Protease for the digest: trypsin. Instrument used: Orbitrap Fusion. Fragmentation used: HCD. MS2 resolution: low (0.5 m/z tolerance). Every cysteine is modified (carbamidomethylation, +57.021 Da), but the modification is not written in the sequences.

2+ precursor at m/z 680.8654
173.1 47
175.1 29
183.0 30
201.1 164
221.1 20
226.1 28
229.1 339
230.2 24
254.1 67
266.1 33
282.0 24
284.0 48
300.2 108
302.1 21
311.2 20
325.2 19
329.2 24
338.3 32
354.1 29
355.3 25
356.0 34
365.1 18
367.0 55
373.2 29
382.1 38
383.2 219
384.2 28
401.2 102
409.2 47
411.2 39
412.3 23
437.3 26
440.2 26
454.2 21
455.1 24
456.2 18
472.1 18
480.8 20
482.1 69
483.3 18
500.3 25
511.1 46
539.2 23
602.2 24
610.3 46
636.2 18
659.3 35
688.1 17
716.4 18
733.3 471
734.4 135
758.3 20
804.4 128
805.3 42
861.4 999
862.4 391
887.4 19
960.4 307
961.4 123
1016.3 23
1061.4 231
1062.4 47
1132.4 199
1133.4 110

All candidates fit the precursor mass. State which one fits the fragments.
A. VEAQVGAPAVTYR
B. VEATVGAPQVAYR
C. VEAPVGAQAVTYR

Choice B, VEATVGAPQVAYR.

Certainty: 0.99
Peaks accounted for: y8 = 861.4, y6 = 733.3, y8 M+1 = 862.4, b2 = 229.1, y9 = 960.4, y10 = 1061.4, b4-H2O = 383.2, y11 = 1132.4, a2 = 201.1, y6 M+1 = 734.4, y7 = 804.4, y9 M+1 = 961.4, y11 M+1 = 1133.4, b3 = 300.2, b4 = 401.2, b5-H2O = 482.1, y10 M+1 = 1062.4, y3 = 409.2, b7-H2O = 610.3, y7 M+1 = 805.3, y2 = 338.3, y1 = 175.1, a4 = 373.2, b4-H2O M+1 = 384.2, b5 = 500.3, b3-H2O = 282.0, b6-H2O = 539.2, y5 = 636.2, b5-H2O M+1 = 483.3